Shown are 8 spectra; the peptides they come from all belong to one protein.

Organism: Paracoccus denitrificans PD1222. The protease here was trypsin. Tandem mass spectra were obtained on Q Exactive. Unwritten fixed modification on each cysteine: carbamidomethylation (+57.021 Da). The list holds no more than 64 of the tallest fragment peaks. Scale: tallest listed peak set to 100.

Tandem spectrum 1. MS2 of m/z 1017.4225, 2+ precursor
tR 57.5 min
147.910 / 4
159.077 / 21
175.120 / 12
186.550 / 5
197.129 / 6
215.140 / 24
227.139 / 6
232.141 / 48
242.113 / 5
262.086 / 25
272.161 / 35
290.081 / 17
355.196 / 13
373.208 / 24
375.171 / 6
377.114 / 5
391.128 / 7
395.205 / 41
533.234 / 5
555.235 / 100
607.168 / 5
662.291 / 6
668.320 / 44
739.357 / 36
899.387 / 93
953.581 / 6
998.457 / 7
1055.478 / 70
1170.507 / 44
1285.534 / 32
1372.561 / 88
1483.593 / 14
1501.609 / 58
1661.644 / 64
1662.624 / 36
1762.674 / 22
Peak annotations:
159.08 → b_2
175.12 → y_1
197.13 → int LT-H2O
215.14 → int LT
232.14 → y_2
262.09 → int TC
272.16 → b_3
290.08 → int CE
355.20 → b_4-H2O
373.21 → b_4
375.17 → int LTC
377.11 → int CES
391.13 → int TCE
395.21 → y_3
555.24 → y_4
668.32 → y_5
739.36 → y_6
899.39 → y_7
998.46 → y_8
1055.48 → y_9
1170.51 → y_10
1285.53 → y_11
1372.56 → y_12
1483.59 → y_13-H2O
1501.61 → y_13
1661.64 → y_14
1762.67 → y_15
ID: SALTCESDDGVCALCYGR (0.99)

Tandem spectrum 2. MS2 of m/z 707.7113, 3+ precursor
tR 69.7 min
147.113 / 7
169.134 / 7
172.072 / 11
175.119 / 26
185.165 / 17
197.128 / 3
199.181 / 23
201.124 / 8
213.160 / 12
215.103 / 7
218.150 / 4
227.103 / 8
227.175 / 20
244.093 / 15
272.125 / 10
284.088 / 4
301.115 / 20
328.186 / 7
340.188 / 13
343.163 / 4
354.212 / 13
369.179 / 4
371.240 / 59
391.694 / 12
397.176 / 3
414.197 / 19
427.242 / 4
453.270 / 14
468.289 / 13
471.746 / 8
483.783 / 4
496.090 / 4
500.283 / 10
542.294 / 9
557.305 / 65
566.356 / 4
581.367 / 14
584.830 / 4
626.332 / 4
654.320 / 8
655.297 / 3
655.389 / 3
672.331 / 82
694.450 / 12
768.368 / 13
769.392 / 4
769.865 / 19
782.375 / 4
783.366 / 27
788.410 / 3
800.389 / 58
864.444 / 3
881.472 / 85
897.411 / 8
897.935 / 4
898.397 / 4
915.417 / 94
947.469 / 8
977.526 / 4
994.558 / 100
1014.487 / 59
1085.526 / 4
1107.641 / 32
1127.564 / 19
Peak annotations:
169.13 → int PV-CO
172.07 → b_2
175.12 → y_1
185.17 → int IV-CO
197.13 → int PV
199.18 → int II-CO
213.16 → int IV
215.10 → int VD
227.10 → int PE
227.18 → int II
244.09 → int NE
284.09 → b_3-NH3
301.12 → b_3
328.19 → int IVD
340.19 → int PEI
343.16 → int VDQ
354.21 → y_3-NH3
371.24 → y_3
391.69 → y_7-H2O²⁺
397.18 → b_4-NH3
414.20 → b_4
453.27 → int PEII
500.28 → y_4
542.29 → b_5
557.31 → y_5
566.36 → int PEIII
654.32 → y_6-H2O
672.33 → y_6
782.38 → y_7-H2O
783.37 → y_7-NH3
800.39 → y_7
864.44 → b_8-NH3
881.47 → b_8
897.41 → y_8-H2O
898.40 → y_8-NH3
915.42 → y_8
977.53 → b_9-NH3
994.56 → b_9
1014.49 → y_9
1107.64 → b_10
1127.56 → y_10
ID: GNELKPEIIIVDQDGEPVR (0.99)

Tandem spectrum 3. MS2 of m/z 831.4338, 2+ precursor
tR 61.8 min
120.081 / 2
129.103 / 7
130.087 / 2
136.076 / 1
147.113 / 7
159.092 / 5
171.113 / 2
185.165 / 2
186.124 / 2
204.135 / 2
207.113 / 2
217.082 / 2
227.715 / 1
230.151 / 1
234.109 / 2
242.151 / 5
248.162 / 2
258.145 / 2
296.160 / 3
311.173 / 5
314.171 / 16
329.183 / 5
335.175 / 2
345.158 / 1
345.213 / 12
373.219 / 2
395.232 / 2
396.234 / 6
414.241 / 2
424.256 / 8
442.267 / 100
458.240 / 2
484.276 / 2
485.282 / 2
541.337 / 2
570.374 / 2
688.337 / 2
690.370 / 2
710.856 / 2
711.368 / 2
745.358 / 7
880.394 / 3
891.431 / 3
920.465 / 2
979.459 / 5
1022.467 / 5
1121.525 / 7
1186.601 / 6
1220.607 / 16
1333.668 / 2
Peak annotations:
120.08 → Imm-F
129.10 → y_1-H2O
130.09 → y_1-NH3
147.11 → y_1
171.11 → int GI
186.12 → int GK
230.15 → y_2-H2O
242.15 → b_3
248.16 → y_2
258.15 → int GIS
296.16 → int PPT
311.17 → b_4-H2O
329.18 → b_4
345.21 → y_3
395.23 → int VPPT
424.26 → y_4-H2O
442.27 → y_4
458.24 → b_5-H2O
541.34 → y_5
710.86 → y_13²⁺
891.43 → b_9
1022.47 → b_10
1121.53 → b_11
1186.60 → y_11
1220.61 → b_12
1333.67 → y_12
ID: AGISFGKDDMVVPPTK (0.99)

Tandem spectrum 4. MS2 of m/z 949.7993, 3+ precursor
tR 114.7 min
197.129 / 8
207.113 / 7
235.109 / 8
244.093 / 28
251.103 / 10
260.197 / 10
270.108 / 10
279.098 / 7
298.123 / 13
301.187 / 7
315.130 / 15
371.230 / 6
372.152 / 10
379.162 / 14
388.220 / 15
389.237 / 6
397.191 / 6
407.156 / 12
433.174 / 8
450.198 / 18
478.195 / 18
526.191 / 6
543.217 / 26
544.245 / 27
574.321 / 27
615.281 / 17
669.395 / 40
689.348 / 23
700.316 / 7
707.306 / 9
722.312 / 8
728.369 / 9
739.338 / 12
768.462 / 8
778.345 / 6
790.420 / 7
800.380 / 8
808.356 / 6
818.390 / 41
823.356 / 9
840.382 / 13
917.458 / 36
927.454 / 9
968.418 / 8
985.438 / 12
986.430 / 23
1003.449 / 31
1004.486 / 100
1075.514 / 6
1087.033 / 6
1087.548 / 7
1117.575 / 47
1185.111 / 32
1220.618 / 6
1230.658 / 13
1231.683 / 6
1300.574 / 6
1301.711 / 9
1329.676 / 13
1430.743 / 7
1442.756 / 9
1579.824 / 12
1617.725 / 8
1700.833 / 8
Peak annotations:
197.13 → int PV
244.09 → b_2
260.20 → y_2
315.13 → int EQG
371.23 → y_3-H2O
372.15 → b_3
389.24 → y_3
526.19 → b_5-NH3
543.22 → b_5
544.25 → int PMSVE
574.32 → y_5
615.28 → int PMSVEA
689.35 → y_6
722.31 → b_7-NH3
739.34 → b_7
800.38 → y_7-H2O
818.39 → y_7
823.36 → b_8-NH3
840.38 → b_8
917.46 → y_8
985.44 → b_9-H2O
986.43 → b_9-NH3
1003.45 → b_9
1004.49 → y_9
1117.58 → y_10
1230.66 → y_11
1300.57 → b_12-H2O
1430.74 → y_13
1617.73 → b_15
ID: NEQGNPVTYPMSVEAILSVEDGQEIK (0.99)
Probably co-isolated: GADYAPVYTDTLHLDMSDIVPAISGPK (3+, m/z 949.47): y_3 301.19, y_4 388.22, b_4 407.16, b_5 478.20, y_7 669.40, y_8 768.46, y_13 1329.68, y_14 1442.76, y_15 1579.82

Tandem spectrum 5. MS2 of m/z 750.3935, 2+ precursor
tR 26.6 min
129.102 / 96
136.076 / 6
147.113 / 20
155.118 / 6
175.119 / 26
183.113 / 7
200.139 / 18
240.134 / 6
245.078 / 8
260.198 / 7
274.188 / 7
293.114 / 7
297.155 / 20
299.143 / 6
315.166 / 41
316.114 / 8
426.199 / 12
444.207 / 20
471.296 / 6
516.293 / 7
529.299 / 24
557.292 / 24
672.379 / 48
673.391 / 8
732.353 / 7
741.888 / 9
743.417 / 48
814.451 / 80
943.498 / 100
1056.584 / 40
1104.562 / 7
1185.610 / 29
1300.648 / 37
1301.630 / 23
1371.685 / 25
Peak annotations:
175.12 → y_1
183.11 → b_2-NH3
200.14 → b_2
245.08 → int DE
274.19 → y_2
297.16 → b_3-H2O
315.17 → b_3
316.11 → int ADE
426.20 → b_4-H2O
444.21 → b_4
516.29 → y_4
529.30 → a_5
557.29 → b_5
672.38 → y_6
741.89 → p-NH3²⁺
743.42 → y_7
814.45 → y_8
943.50 → y_9
1056.58 → y_10
1185.61 → y_11
1300.65 → y_12
1371.69 → y_13
ID: KADEIEAAGVQNVR (0.99)

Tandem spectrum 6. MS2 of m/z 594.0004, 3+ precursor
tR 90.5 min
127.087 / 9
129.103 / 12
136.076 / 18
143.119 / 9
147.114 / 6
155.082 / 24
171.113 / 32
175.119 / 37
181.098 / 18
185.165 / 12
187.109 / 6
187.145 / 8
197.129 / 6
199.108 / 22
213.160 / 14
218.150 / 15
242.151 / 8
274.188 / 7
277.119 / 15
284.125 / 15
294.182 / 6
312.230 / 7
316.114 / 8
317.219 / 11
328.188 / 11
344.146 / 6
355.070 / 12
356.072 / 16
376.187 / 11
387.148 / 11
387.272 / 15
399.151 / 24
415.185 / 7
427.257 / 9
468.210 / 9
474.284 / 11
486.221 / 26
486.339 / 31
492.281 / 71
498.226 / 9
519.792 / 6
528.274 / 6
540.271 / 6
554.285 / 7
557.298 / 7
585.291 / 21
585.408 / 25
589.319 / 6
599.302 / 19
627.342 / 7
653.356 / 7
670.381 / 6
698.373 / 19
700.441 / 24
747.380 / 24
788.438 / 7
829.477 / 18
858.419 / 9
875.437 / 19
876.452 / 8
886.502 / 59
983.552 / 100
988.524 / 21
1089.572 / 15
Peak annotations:
127.09 → int PG-CO
143.12 → a_2
155.08 → int PG
171.11 → b_2
175.12 → y_1
185.17 → int VL-CO
197.13 → int VP
213.16 → int VL
242.15 → b_3
274.19 → y_2
284.13 → int PGE
312.23 → int VLV
316.11 → int AED
328.19 → int DVL
344.15 → int EDV
387.27 → y_3
399.15 → int PGED
415.19 → int AEDV
427.26 → int DVLV
468.21 → b_5-H2O
486.22 → b_5
486.34 → y_4
492.28 → y_9²⁺
557.30 → a_6
585.29 → b_6
585.41 → y_5
670.38 → a_7
698.37 → b_7
700.44 → y_6
829.48 → y_7
886.50 → y_8
983.55 → y_9
ID: VAAEDVLVPGEDVVIVR (0.99)

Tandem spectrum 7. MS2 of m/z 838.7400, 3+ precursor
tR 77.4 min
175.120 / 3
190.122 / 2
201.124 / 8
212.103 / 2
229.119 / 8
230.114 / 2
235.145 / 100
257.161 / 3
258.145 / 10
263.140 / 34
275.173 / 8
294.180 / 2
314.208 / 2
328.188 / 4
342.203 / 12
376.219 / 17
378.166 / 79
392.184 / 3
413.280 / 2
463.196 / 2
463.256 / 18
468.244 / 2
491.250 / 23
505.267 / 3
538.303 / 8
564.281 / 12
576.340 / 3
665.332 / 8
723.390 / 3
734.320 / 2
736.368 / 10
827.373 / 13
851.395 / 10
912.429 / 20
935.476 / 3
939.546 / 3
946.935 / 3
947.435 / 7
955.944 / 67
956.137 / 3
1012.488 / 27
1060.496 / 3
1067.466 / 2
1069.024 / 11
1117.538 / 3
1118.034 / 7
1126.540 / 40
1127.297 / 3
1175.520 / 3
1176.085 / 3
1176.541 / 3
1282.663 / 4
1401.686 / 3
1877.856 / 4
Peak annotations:
201.12 → int IS
212.10 → int TQ-H2O
229.12 → int DL
230.11 → int TQ
235.15 → a_2
257.16 → y_2-H2O
258.15 → y_2-NH3
263.14 → b_2
275.17 → y_2
314.21 → int LIS
328.19 → int VDL
342.20 → int DLI
376.22 → y_3
378.17 → b_3
463.26 → a_4
491.25 → b_4
564.28 → y_5
665.33 → y_6
734.32 → y_13²⁺
736.37 → y_7
827.37 → y_15²⁺
851.40 → y_8
912.43 → y_17²⁺
946.94 → y_18-H2O²⁺
947.44 → y_18-NH3²⁺
955.94 → y_18²⁺
1012.49 → y_19²⁺
1067.47 → y_10
1069.02 → y_20²⁺
1117.54 → y_21-H2O²⁺
1118.03 → y_21-NH3²⁺
1126.54 → y_21²⁺
1176.09 → y_22²⁺
ID: YVDLISGISVRDETDDATGMTQK (0.99)

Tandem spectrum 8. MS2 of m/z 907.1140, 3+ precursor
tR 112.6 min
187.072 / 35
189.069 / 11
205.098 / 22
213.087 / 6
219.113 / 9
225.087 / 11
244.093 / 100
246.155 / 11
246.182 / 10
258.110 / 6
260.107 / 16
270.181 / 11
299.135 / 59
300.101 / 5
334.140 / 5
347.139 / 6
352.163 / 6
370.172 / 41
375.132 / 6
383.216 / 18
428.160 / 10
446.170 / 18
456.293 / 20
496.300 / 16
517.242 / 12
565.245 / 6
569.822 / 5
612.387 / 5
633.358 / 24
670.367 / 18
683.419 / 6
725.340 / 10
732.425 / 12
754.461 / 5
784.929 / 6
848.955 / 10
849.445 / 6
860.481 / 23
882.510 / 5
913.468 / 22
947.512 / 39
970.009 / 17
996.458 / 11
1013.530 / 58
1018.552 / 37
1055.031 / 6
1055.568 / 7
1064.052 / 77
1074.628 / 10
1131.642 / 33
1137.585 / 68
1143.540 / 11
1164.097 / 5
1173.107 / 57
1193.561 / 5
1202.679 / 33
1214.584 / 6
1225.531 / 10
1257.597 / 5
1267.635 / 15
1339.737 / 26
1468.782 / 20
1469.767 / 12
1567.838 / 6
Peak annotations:
187.07 → b_2
189.07 → int GM
219.11 → int AF
244.09 → b_3
246.16 → y_2
260.11 → int GMA
347.14 → a_4
375.13 → b_4
383.22 → y_3
428.16 → b_5-H2O
446.17 → b_5
496.30 → y_4
633.36 → y_5
670.37 → y_13²⁺
732.43 → y_6
848.96 → y_16²⁺
860.48 → y_8
913.47 → y_17²⁺
947.51 → y_9
970.01 → y_18²⁺
1013.53 → y_19²⁺
1018.55 → y_10
1055.03 → y_20-H2O²⁺
1064.05 → y_20²⁺
1131.64 → y_11
1137.59 → y_21²⁺
1164.10 → y_22-H2O²⁺
1173.11 → y_22²⁺
1202.68 → y_12
1339.74 → y_13
1468.78 → y_14
1567.84 → y_15
ID: GEGMAFTSLEEVEHALASGAVHLHAR (0.99)

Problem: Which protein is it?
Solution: DNA-directed RNA polymerase subunit beta' (rpoC, A1B017).

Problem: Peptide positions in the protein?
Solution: GEGMAFTSLEEVEHALASGAVHLHAR (525-550), AGISFGKDDMVVPPTK (636-651), VAAEDVLVPGEDVVIVR (840-856), KADEIEAAGVQNVR (865-878), SALTCESDDGVCALCYGR (881-898), YVDLISGISVRDETDDATGMTQK (1033-1055), GNELKPEIIIVDQDGEPVR (1066-1084), NEQGNPVTYPMSVEAILSVEDGQEIK (1085-1110).

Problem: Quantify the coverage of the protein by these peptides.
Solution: 159 of 1402 amino acid residues (11%).